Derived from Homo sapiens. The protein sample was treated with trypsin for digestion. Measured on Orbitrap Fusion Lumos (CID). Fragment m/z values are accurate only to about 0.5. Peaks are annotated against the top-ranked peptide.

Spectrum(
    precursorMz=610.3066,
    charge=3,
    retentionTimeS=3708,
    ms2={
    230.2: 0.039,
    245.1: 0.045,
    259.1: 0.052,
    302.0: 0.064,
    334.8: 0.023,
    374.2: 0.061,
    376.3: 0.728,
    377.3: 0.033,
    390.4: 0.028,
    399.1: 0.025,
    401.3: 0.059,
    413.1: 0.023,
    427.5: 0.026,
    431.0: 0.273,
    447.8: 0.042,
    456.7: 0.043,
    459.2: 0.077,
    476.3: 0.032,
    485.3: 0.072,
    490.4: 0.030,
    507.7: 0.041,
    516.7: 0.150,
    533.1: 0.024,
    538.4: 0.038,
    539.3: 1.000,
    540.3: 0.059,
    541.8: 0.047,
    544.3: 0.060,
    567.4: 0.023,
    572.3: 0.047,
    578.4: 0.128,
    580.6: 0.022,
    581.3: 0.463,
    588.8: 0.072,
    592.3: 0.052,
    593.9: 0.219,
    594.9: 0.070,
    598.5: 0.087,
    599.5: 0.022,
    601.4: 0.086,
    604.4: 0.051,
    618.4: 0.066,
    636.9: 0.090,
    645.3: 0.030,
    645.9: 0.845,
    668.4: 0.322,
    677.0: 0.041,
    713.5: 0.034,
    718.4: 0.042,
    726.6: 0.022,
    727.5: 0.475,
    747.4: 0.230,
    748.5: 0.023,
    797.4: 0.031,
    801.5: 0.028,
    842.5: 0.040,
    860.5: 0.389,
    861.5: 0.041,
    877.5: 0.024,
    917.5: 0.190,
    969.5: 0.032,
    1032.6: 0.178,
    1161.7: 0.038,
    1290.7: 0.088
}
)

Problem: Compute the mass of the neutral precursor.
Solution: 1827.898 Da [(m/z − 1.00728) × 3].

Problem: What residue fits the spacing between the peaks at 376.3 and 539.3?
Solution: Observed 163.0, residue mass 163.1, matched to tyrosine (Y).

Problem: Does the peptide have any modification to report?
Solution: Yes. On the peptide: a TMT 6/10/11-plex tag on the N-terminus and a TMT 6/10/11-plex tag on K11.

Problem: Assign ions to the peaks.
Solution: 376.3 = y1 +K(tmt); 539.3 = y2 +Y; 668.4 = y3 +E; 334.8 = y3++; 797.4 = y4 +E; 456.7 = y5++ +D; 969.5 = y6 +G; 485.3 = y6++; 541.8 = y7++ +L; 490.4 = b2 +(tmt)-ME; 618.4 = b3 +Q; 747.4 = b4 +E; 860.5 = b5 +L; 431.0 = b5++; 917.5 = b6 +G; 1032.6 = b7 +D; 516.7 = b7++; 1161.7 = b8 +E; 581.3 = b8++; 1290.7 = b9 +E; 645.9 = b9++; 727.5 = b10++ +Y; 601.4 = b3-NH3; 636.9 = b9-H2O++; 718.4 = b10-H2O++; 377.3 = y1 isotope; 540.3 = y2 isotope; 748.5 = b4 isotope; 861.5 = b5 isotope

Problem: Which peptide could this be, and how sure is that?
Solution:
* (tmt)-MEQELGDEEYK(tmt) (99%)

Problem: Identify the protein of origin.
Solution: Guanine nucleotide exchange protein SMCR8 (SMCR8, Q8TEV9), residues 429 to 439.

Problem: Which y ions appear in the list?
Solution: y1, y2, y3, y4, y5, y6 and y7.

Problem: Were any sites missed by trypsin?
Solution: None were missed.

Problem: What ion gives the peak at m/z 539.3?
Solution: What appears at m/z 539.3 is y2, namely the last 2 residues (YK), charge 1+.